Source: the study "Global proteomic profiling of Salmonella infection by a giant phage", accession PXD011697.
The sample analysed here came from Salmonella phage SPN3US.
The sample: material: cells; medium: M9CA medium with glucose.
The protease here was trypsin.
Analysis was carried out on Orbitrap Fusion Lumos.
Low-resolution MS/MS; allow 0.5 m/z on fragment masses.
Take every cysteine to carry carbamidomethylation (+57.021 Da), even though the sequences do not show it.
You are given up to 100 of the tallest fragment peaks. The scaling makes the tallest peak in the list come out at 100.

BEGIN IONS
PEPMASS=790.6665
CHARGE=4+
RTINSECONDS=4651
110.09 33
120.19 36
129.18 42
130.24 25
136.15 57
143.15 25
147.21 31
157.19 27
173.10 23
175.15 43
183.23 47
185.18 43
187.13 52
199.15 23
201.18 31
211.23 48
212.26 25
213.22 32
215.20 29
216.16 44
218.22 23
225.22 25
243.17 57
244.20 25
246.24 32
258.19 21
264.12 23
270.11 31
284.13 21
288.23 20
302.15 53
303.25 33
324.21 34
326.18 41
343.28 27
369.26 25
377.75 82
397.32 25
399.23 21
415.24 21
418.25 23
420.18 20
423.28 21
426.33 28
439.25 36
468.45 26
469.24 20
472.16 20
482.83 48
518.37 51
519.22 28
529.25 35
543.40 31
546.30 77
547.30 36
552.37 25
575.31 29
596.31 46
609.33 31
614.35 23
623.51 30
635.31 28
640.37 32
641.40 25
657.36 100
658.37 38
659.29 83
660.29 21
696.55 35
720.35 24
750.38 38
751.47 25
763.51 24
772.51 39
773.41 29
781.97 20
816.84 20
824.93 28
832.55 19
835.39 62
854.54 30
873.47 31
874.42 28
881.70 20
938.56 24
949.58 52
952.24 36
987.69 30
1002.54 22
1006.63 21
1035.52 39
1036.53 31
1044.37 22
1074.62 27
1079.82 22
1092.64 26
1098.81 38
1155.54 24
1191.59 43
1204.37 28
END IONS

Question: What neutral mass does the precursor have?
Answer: With 1.00728 as the proton mass, (m/z − 1.00728) × 4 = 3158.637 Da.

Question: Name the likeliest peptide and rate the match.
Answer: RADEGKPPLALDSRPPSDALAETLLNEQR
Confidence: very high
Alternative assignments: none

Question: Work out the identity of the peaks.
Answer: 129.18 = a1; 175.15 = y1; 303.25 = y2; 343.28 = b3; 377.75 = b7 2+; 415.24 = y3-NH3; 426.33 = b8 2+; 472.16 = b4; 482.83 = b9 2+; 518.37 = b10 2+; 529.25 = b5; 546.30 = y4; 547.30 = y4 iso1; 635.31 = b18 3+; 657.36 = b6; 658.37 = b6 iso1; 659.29 = y5; 660.29 = y5 iso1; 720.35 = b21 3+; 772.51 = y6; 835.39 = y23 3+; 873.47 = y7; 952.24 = b18 2+; 987.69 = b19 2+; 1002.54 = y8; 1006.63 = y18 2+; 1035.52 = b10; 1036.53 = b10 iso1; 1044.37 = b20 2+; 1079.82 = b21 2+; 1098.81 = y20 2+

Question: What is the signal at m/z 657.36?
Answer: The peak at m/z 657.36 is b6: the first 6 residues (RADEGK), charge 1+.